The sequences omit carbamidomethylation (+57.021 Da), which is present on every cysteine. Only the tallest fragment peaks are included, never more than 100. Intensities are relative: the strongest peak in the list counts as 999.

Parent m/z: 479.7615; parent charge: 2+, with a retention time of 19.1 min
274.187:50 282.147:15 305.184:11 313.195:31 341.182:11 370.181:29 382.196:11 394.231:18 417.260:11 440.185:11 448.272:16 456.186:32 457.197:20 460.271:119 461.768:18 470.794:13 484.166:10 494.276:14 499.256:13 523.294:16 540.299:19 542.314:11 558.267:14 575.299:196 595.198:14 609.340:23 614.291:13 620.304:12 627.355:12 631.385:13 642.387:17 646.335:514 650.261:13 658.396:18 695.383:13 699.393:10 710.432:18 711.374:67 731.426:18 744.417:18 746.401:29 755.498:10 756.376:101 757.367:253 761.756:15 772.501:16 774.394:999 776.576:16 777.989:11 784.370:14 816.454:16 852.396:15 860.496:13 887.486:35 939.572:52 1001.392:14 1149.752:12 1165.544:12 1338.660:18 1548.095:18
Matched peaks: {"y2 +VR": 274.187, "y3 +W": 460.271, "y4 +D": 575.299, "y5 +A": 646.335, "y6 +Q": 774.394, "y7 +I": 887.486, "b3 +AIQ": 313.195, "b5 +AD": 499.256, "y4-17": 558.267, "y6-18": 756.376, "y6-17": 757.367}
Peptide matches:
1. AIQADWVR	0.99
Modified residues: none; Chemical formula: C43H67N13O12; Calculated mass: 957.5032 Da; Error: +5.5 ppm; Residues whose order the peaks leave open: V7-R8

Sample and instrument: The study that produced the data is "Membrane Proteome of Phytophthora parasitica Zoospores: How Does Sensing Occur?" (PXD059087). The sample derives from Phytophthora nicotianae. Sample details: material: zoospore flagella membrane fraction; time: zoospore stage; medium: V8 liquid medium, then 2% water agar for 7 days, zoospores released in water; extract: membrane-enriched (Mem-PER), SDS-PAGE gel band in-gel tryptic digest. Peptides were generated by digestion with trypsin. Instrument of acquisition: timsTOF Pro.